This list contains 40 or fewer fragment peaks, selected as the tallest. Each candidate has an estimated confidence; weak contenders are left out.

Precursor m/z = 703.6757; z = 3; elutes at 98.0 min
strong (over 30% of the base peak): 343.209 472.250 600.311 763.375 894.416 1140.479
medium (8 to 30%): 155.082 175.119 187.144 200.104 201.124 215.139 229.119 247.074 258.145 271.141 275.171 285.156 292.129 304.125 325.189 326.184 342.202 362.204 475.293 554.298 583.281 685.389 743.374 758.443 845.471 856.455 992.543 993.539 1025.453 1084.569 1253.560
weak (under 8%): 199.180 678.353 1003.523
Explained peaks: y(1) +R = 175.12, y(3) +PA = 343.21, y(4) +E = 472.25, y(5) +Q = 600.31, y(6) +Y = 763.38, y(7) +M = 894.42, y(8) +M = 1025.45, y(9) +D = 1140.48, y(10) +L = 1253.56, b(3) +AGA = 200.10, b(4) +A = 271.14, b(9) = 743.37, b(10) +L = 856.46, b(12) +LD = 1084.57, y(3)-NH3 = 326.18, y(5)-NH3 = 583.28, b(7)-H2O = 554.30, internal-SL = 201.12, internal-LD = 229.12, internal-DM = 247.07, internal-SLG = 258.15, internal-LGN = 285.16, internal-YQ = 292.13, internal-LLD = 342.20
Shortlist:
1. AGAATSLGNLLDMMYQEPAR: 99%
Calculated monoisotopic mass: 2108.0031 Da
Precursor error: +1.0 ppm
Matched intensity: 74%
Bonds covered: 12 of 19
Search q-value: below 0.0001
Protein: Deoxyguanosine kinase (DGUOK, A0AAA9SB42)
Position in protein: 117-136
Precursor neutral mass: 2108.005 Da

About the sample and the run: Material from Bos taurus was analysed. Recorded for this sample: material: anterior pituitary; time: 21 weeks of age. Protease for the digest: trypsin. Spectra were recorded on Q Exactive HF using HCD fragmentation.